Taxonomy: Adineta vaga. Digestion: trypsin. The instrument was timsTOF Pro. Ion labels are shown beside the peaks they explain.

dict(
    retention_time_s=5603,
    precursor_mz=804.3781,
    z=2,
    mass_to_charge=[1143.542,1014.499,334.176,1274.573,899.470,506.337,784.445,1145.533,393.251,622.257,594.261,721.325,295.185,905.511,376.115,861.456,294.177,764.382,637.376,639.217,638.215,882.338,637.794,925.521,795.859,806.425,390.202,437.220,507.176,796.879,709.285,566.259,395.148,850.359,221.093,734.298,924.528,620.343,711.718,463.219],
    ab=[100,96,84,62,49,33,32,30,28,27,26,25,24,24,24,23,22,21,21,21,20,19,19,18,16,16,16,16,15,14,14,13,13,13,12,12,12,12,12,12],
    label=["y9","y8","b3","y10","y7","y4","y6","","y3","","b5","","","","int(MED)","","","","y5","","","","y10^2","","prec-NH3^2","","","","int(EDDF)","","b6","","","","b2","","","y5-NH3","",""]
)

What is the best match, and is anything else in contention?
{"YGLMEDDFMLVFK": 0.99}

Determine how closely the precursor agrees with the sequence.
Theory gives m/z 804.3778; the error is then +0.3 ppm.

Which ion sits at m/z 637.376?
m/z 637.376 = y5; the last 5 residues (MLVFK), charge 1+.